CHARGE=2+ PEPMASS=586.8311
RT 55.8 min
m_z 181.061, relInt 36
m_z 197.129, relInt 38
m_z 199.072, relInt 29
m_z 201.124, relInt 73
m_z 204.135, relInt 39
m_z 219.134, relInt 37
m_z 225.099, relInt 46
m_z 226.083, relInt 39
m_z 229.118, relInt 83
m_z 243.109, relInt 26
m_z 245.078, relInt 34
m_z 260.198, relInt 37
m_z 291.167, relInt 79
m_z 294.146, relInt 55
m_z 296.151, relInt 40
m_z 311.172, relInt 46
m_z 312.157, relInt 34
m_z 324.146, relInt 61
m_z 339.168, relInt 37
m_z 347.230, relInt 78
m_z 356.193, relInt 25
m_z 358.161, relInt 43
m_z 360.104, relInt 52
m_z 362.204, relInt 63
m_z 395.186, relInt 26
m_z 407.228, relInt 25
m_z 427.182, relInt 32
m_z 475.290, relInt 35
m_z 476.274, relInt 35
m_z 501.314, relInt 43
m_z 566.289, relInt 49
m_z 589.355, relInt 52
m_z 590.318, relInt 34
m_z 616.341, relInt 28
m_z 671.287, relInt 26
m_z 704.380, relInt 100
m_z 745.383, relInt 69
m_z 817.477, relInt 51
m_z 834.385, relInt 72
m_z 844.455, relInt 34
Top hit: QNLLDIESLK (confidence 99%)
Modifications: none
Error: +2.4 ppm
Cleavages seen: 7 of 9
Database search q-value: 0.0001
Identified fragments: 704.380 -> y6; 347.230 -> y3; 589.355 -> y5; 817.477 -> y7; 566.289 -> b5-H2O; 225.099 -> b2-H2O; 358.161 -> int DIE; 226.083 -> b2-NH3; 339.168 -> b3-NH3; 260.198 -> y2; 476.274 -> y4; 243.109 -> b2; 356.193 -> b3

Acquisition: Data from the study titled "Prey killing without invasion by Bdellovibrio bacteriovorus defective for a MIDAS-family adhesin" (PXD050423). Experimental condition: organism: Escherichia coli prey with Bdellovibrio bacteriovorus predator; strain: B. bacteriovorus HD100 Δbd0875 on E. coli S17-1; material: empty bdelloplasts enriched by Percoll gradient; genotype: predator deletion of bd0875 (MIDAS adhesin). The digest was prepared with trypsin. The spectra come from Q Exactive, and fragmentation was by HCD.